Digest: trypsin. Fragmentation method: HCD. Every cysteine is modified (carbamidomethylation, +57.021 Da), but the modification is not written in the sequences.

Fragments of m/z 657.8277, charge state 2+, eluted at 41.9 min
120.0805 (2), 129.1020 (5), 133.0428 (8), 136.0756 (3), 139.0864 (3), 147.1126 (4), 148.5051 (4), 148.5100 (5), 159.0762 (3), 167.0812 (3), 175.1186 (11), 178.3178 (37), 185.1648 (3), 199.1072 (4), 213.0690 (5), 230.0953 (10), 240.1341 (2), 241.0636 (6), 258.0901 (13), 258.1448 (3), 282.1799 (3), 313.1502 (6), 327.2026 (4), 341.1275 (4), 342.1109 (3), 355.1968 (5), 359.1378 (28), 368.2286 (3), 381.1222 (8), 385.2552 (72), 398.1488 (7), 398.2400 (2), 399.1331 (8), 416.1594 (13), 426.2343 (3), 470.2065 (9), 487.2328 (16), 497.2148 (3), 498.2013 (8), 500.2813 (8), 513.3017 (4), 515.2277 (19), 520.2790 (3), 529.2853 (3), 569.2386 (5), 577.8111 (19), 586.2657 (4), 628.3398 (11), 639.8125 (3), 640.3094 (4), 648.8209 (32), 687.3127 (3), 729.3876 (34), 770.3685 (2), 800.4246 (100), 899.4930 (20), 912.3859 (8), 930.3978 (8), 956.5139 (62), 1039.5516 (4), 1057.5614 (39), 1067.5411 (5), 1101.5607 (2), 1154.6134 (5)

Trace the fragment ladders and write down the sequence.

Precursor m/z = 657.8277, charge = 2+, neutral mass = 1313.641 Da.

y ions read from the C-terminal end; the starting point is water plus a proton (19.018):
y1 175.1186: +156.1008 = R
y3 385.2552: +210.1366 = a gap that fits L/I + P (order open)
y4 500.2813: +115.0261 = D
y5 628.3398: +128.0585 = Q
y6 729.3876: +101.0478 = T
y7 800.4246: +71.0370 = A
y8 899.4930: +99.0684 = V
y9 956.5139: +57.0209 = G
y10 1057.5614: +101.0475 = T
y11 1154.6134: +97.0520 = P
From the last y ion up to MH+: 160.03 = C(+57.02)

b series read N-terminus first; origin at a proton (1.007):
b2 258.0901: +257.0828 = a gap that fits C(+57.02) + P, or E + Q (order open)
b3 359.1378: +101.0477 = T
b4 416.1594: +57.0216 = G
b5 515.2277: +99.0683 = V
b6 586.2657: +71.0380 = A
b7 687.3127: +101.0470 = T
b9 930.3978: +243.0851 = a gap that fits D + Q, or E + N, or G + W (order open)
Gap from the last b ion to MH+ - H2O: 366.24 = a stretch that the mass alone does not identify

From these steps alone: CPTGVATQD<gap 210.1366>R.

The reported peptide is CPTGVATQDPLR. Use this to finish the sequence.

210.1366 Da is PL, whose residues add up to 210.137.
The peptide's calculated mass is 1313.640 Da.

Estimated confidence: firm, 99%
Fragment assignments: 175.12 is y1 +R, 385.26 is y3 +PL, 500.28 is y4 +D, 628.34 is y5 +Q, 729.39 is y6 +T, 800.42 is y7 +A, 899.49 is y8 +V, 956.51 is y9 +G, 1057.56 is y10 +T, 529.29 is y10^2, 1154.61 is y11 +P, 577.81 is y11^2, 258.09 is b2 +CP, 359.14 is b3 +T, 416.16 is b4 +G, 515.23 is b5 +V, 586.27 is b6 +A, 687.31 is b7 +T, 930.40 is b9 +QD, 368.23 is y3-NH3, 1039.55 is y10-H2O, 520.28 is y10-H2O^2, 341.13 is b3-H2O, 398.15 is b4-H2O, 497.21 is b5-H2O, 912.39 is b9-H2O, 133.04 is a1, 230.10 is a2, 487.23 is a5, 648.82 is prec-H2O^2, 159.08 is internal TG, 199.11 is internal PT, 240.13 is internal TGV-H2O, 258.14 is internal TGV, 355.20 is internal PTGV, 426.23 is internal PTGVA